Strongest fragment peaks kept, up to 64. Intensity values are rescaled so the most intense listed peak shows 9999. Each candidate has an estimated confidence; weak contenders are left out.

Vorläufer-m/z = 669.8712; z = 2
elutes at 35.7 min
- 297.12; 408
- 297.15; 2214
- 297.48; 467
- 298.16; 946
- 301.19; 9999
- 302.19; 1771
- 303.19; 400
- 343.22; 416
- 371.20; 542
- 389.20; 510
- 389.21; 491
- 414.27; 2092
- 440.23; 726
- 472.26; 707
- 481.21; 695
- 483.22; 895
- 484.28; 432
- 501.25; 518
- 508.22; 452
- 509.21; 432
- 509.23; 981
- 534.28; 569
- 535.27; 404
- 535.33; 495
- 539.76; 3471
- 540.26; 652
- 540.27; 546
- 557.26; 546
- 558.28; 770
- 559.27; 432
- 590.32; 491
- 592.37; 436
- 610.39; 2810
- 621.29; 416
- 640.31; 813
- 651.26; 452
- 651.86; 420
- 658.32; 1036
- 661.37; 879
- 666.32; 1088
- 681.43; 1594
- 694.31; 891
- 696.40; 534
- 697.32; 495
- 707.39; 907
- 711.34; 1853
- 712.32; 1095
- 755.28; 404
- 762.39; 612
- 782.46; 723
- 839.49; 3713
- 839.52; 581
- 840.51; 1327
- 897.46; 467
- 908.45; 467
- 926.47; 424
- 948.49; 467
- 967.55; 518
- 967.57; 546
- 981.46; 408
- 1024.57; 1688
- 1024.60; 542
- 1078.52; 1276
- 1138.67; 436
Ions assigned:
  301.19 y3+ +PGK
  414.27 y4+ +L
  610.39 y6+ +PV
  681.43 y7+ +A
  782.46 y8+ +T
  839.49 y9+ +G
  967.55 y10+ +Q
  484.28 y10++
  1024.57 y11+ +G
  557.26 b6+
  658.32 b7+ +T
  297.15 b3-H2O+
  483.22 b5-NH3+
  640.31 b7-H2O+
  711.34 b8-H2O+
  712.32 b8-NH3+
  908.45 b10-NH3+
  661.37 parent-NH3++
Peptide: [Carbamidomethyl]-GSLGQGTAPVLPGK (40%); none of these (60%)

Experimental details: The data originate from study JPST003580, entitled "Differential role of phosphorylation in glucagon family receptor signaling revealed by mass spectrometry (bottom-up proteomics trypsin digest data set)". Sample from Homo sapiens. Recorded for this sample: strain: FreeStyle 293-F; material: cells; treatment: biotinylated GCGR antagonist; dose: 1 µM; time: 10 min. Cleaved with trypsin.